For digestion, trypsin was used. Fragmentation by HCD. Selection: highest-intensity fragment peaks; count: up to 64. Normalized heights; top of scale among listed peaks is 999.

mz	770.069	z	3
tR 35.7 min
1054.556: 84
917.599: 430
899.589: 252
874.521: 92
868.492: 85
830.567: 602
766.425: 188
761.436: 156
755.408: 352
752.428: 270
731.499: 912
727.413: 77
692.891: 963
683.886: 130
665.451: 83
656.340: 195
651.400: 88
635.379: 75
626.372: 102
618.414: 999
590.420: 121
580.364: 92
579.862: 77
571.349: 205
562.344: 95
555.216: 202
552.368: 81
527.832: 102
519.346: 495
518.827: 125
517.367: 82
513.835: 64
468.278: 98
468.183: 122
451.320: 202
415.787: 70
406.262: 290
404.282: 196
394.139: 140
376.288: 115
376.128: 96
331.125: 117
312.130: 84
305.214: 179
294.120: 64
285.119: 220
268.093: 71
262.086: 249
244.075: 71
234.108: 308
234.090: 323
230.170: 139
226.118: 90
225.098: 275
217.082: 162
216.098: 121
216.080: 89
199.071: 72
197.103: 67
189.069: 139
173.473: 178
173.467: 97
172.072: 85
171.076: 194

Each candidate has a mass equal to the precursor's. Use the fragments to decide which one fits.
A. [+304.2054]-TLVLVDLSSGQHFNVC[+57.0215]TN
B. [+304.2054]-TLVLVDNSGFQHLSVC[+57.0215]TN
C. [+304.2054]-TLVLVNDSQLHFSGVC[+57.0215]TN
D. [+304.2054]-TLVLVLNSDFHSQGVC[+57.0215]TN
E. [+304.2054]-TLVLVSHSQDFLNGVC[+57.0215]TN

Candidate E. Looking at matched b and y ions, we get 7 for A, 7 for B, 7 for C, 7 for D and 13 for E.

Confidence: 0.99
Ion assignments:
b3: 618.41
b10++: 692.89
b4: 731.50
b5: 830.57
b2: 519.35
b6: 917.60
internal C[+57.0215]T-CO: 234.09
y2: 234.11
b1: 406.26
internal SH: 225.10
b6-H2O: 899.59
internal C[+57.0215]T: 262.09
b8++: 571.35
b11++: 766.43
tag ion: 305.21
y2-NH3: 217.08
y3: 394.14
b10-H2O++: 683.89
b7-H2O++: 518.83
internal HSQD: 468.18
a3: 590.42
y2-H2O: 216.10
internal SQD: 331.13
b7++: 527.83
b9-H2O++: 626.37
y3-H2O: 376.13
b8-H2O++: 562.34
internal NG: 172.07
internal SHS: 312.13
b9++: 635.38
internal C[+57.0215]T-H2O: 244.08
internal SH-CO: 197.10
internal SHS-H2O: 294.12